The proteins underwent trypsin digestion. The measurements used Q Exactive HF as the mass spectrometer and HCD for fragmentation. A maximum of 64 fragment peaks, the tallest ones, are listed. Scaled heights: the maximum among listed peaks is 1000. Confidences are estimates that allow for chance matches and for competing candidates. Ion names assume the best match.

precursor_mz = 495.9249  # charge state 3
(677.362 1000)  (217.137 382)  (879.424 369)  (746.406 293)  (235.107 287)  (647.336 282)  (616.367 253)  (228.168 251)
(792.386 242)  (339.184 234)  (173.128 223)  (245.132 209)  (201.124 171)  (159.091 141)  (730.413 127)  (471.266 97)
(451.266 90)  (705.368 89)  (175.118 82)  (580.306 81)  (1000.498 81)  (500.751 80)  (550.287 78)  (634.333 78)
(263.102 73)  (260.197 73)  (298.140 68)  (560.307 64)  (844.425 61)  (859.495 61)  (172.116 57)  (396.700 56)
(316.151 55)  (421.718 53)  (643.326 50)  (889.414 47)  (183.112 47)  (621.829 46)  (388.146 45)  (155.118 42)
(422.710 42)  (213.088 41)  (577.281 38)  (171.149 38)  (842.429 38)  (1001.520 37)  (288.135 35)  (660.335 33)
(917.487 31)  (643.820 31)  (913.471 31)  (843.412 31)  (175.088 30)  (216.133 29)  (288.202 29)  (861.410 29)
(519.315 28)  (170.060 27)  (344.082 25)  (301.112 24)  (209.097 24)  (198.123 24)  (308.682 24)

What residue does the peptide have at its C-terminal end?
Arginine (R)

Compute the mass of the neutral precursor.
Evaluating 3 × (m/z − 1.00728) gives 1484.753 Da.

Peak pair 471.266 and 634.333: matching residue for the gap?
Gap: 163.067 | Match: tyrosine (Y) | Residue mass: 163.063

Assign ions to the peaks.
175.118 (y1 +R) | 471.266 (y4 +PAQ) | 634.333 (y5 +Y) | 705.368 (y6 +A) | 842.429 (y7 +H) | 421.718 (y7^2) | 913.471 (y8 +A) | 1000.498 (y9 +S) | 500.751 (y9^2) | 550.287 (y10^2 +V) | 643.326 (y11^2 +W) | 201.124 (b2 +VT) | 183.112 (b2-H2O) | 173.128 (a2) | 159.091 (W immonium)

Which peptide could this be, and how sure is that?
#1 VTWVSAHAYPAQR (99%)
Looks chimeric with: MLVSGAGDIK/2 at m/z 495.77, with 245.132 (b2) | 260.197 (y2) | 560.307 (y6) | 647.336 (y7) | 746.406 (y8) | 844.425 (b9) | 859.495 (y9)